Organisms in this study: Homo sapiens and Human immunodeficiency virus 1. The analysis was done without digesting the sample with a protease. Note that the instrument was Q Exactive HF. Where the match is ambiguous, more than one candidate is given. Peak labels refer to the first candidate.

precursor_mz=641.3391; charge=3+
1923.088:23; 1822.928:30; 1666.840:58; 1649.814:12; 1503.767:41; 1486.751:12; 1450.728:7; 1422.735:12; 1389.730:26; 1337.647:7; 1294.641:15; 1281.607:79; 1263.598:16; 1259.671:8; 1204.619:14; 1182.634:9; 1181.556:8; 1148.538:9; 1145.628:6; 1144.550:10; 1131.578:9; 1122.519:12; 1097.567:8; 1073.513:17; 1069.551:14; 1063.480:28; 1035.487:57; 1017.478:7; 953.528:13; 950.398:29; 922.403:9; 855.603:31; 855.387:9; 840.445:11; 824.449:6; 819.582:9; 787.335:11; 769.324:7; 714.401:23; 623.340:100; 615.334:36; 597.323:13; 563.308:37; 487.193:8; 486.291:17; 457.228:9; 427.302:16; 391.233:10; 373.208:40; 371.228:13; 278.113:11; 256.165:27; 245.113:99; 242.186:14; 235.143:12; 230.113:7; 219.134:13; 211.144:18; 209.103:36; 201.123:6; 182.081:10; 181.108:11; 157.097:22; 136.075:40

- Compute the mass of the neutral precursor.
  Multiplying (m/z − 1.00728) by 3 gives a neutral mass of 1920.995 Da.

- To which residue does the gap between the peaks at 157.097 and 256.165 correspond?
  The spacing of 99.068 matches valine (V), whose residue mass is 99.068.

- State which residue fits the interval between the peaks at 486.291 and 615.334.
  The interval measures 129.043 and matches glutamate (E), residue mass 129.043.

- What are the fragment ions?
  136.075 immonium Y | 157.097 b(2) | 245.113 y(2) | 256.165 b(3) | 371.228 internal-EIK | 373.208 y(3) | 486.291 y(4) | 597.323 y(5)-H2O | 615.334 y(5) | 714.401 y(6) | 824.449 y(7)-H2O | 1204.619 y(10) | 1389.730 y(12) | 1486.751 y(13)-NH3 | 1503.767 y(13) | 1649.814 y(14)-NH3 | 1666.840 y(14) | 1822.928 y(16)

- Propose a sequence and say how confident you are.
  * VGVYNGKTFNQVEIKPE: 99%
Likely interfering peptide: HAYDGKDYISL/2 at m/z 641.31, with 209.103 b(2) | 219.134 y(2) | 487.193 b(4) | 787.335 b(7) | 950.398 b(8) | 1063.480 b(9) | 1073.513 y(9) | 1144.550 y(10)